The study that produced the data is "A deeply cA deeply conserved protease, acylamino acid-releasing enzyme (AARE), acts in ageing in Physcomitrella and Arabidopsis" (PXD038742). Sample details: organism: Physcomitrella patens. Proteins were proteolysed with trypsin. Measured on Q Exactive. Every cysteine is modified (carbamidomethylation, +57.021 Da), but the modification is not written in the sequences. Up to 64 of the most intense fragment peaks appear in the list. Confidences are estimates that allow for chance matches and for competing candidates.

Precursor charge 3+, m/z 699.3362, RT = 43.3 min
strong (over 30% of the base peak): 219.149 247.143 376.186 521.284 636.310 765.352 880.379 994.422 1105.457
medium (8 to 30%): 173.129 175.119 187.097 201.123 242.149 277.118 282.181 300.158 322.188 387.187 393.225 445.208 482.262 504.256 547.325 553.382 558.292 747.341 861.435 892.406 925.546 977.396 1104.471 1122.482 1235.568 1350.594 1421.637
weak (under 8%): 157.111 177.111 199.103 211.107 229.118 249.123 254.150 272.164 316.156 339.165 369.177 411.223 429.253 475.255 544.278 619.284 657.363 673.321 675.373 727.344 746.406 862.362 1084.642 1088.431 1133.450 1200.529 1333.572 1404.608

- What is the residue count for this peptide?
  Residues: 18.

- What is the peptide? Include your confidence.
  VFEVSLADLQNDEDQAFR
Match confidence: 99%

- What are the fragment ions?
  173.13: int SL-CO
175.12: y1
201.12: int SL
211.11: int EV-H2O
219.15: a2
229.12: int EV
242.15: int LQ
247.14: b2
249.12: int FE-CO
277.12: int FE
300.16: int LAD
322.19: y2
376.19: b3
387.19: int SLAD
393.23: y3
475.26: b4
504.26: y4-NH3
521.28: y4
544.28: b5-H2O
619.28: y5-NH3
636.31: y5
657.36: b6-H2O
675.37: b6
746.41: b7
747.34: y6-H2O
765.35: y6
861.44: b8
862.36: y7-H2O
880.38: y7
977.40: y8-NH3
994.42: y8
1104.47: y9-H2O
1105.46: y9-NH3
1122.48: y9
1235.57: y10
1333.57: y11-NH3
1350.59: y11
1404.61: y12-NH3
1421.64: y12

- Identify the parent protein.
  Small ribosomal subunit protein eS1 (LOC112294934, A9RMS0, Physcomitrium patens), residues 65 to 82 (other genes whose proteins hold it: 6).